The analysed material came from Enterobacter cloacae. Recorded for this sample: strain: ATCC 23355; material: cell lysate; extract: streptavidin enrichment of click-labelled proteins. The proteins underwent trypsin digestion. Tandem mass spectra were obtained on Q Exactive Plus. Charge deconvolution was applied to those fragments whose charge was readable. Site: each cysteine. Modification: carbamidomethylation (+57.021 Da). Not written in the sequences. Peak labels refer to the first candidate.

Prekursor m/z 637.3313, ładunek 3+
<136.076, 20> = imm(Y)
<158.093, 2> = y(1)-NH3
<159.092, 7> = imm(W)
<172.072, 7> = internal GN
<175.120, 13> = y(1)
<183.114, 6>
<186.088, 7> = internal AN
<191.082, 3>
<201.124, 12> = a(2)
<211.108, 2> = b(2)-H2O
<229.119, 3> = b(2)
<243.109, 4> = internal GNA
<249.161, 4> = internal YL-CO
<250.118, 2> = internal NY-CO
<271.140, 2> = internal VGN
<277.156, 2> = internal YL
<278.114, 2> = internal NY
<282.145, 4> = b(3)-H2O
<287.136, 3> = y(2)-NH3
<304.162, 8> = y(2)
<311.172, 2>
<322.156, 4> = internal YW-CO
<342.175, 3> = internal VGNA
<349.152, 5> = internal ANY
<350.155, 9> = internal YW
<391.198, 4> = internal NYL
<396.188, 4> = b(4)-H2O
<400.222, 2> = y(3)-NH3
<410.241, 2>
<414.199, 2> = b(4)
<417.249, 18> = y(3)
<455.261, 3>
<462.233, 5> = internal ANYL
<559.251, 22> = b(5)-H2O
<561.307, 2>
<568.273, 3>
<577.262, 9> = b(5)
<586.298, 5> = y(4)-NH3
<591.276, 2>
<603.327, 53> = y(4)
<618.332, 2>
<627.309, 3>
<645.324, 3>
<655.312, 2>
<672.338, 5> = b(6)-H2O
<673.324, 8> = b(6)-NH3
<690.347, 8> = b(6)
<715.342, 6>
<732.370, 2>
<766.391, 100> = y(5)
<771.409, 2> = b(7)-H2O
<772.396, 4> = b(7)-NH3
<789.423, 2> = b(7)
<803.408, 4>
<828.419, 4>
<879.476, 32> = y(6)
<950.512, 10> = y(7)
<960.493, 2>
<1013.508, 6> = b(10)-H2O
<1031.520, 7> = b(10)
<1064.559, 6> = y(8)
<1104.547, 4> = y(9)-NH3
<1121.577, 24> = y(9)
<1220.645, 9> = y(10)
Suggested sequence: EVANYLVGNALYWIER (99%)
Modified residues: none; Theoretical neutral mass: 1908.9734 Da; Bonds covered: 13 of 15; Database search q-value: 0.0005